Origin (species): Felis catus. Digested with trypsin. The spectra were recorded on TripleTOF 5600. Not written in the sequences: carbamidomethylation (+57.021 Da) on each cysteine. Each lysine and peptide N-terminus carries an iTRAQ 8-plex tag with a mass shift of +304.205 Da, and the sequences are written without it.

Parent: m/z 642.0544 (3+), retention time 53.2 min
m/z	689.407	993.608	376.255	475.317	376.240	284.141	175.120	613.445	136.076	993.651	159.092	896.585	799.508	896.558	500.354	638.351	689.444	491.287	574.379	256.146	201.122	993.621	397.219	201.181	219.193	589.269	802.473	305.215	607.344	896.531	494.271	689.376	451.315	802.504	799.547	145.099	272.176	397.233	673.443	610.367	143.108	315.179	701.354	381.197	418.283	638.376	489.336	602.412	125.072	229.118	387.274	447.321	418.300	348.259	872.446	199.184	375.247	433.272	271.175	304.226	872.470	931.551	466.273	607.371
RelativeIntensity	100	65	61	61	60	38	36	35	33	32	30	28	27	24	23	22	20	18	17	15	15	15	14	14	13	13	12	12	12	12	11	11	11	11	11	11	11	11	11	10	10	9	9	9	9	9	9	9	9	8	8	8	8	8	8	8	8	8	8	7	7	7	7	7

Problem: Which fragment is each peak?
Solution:
mz,ion
175.12,y1 +R
387.27,y3 +VL
500.35,y4 +L
613.45,y5 +I
799.51,y6 +W
896.59,y7 +P
993.62,y8 +P
376.26,b1 +A
475.32,b2 +V
574.38,b3 +V
689.41,b4 +D
802.50,b5 +L
931.55,b6 +E
271.18,y2-17
348.26,a1
447.32,a2
229.12,DL internal
256.15,PW-28 internal
284.14,PW internal
159.09,immonium W
305.22,whole tag

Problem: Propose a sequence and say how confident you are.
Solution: AVVDLEPPWILVLR
Certainty: firm